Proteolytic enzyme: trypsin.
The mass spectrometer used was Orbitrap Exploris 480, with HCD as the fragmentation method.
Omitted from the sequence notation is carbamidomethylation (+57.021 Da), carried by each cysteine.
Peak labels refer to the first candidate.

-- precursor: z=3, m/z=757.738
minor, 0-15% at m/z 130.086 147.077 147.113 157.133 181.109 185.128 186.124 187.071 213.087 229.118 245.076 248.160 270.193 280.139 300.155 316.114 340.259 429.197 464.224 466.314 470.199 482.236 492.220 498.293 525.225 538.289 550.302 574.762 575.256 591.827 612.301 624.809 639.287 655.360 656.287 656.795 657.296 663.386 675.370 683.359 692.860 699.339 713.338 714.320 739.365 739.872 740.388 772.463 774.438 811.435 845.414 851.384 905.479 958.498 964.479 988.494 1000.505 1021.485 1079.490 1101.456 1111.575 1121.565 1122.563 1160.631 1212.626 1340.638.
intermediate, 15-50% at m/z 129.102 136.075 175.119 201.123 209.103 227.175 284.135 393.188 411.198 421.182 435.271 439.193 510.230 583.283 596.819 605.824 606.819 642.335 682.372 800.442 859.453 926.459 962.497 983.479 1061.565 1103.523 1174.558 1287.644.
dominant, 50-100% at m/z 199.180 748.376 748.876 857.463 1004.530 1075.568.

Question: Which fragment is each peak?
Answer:
y1-H2O	129.102
y1-NH3	130.086
y1	147.113
b3-H2O++	175.119
b2	270.193
b4	466.314
b11-H2O++	596.819
b11++	605.824
b12++	655.360
y7	675.370
b14-H2O++	740.388
y8	774.438
b7	811.435
y9	905.479
b8	926.459
y10	962.497
b9	983.479
y11	1061.565
b10	1111.575
y12	1160.631

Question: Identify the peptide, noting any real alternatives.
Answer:
  RLPVTDEDGKVVGMVTAADAVK, firm
Likely interfering peptide: VEDGNM(ox)HHLVYLYVIGEHQ [z=3] - y1 147.077, b2 229.118, y2 284.135, y4 470.199, y5 583.283, y7 845.414, y8 958.498, y9 1121.565